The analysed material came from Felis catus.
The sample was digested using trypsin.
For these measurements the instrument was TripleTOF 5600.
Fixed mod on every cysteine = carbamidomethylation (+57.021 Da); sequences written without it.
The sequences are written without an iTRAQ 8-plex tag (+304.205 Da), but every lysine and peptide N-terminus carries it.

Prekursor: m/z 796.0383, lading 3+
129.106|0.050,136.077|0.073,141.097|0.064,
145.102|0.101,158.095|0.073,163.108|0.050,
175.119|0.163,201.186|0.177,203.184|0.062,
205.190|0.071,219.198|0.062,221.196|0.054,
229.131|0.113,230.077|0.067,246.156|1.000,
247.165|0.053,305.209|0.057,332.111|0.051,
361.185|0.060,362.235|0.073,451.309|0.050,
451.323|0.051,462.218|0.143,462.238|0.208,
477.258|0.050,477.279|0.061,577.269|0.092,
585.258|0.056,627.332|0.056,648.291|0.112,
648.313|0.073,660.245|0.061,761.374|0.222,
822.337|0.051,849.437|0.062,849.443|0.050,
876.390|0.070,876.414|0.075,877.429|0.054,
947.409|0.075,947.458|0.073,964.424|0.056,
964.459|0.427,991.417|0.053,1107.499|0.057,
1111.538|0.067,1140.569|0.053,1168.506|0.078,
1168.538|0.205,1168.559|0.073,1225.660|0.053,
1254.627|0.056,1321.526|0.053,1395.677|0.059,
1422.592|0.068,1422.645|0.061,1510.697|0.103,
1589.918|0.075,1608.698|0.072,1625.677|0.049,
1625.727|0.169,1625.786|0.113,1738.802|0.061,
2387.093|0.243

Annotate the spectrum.
y1: 175.12
y2: 246.16
y3: 361.19
y4: 462.24
y5: 577.27
y6: 648.29
y7: 761.37
y8: 876.41
y9: 991.42
y13: 1422.65
y16^3: 585.26
b1: 362.24
b2: 477.26
b5: 849.44
b6: 964.46
b7: 1111.54
b8: 1168.56
b10: 1395.68
b11: 1510.70
b12: 1625.73
b13: 1738.80
y1-17: 158.10
y2-17: 229.13
b12-17: 1608.70
internal ND: 230.08
internal SED: 332.11

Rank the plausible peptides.
GDRSEDFGLNDDLADTDAR
Confidence: 0.99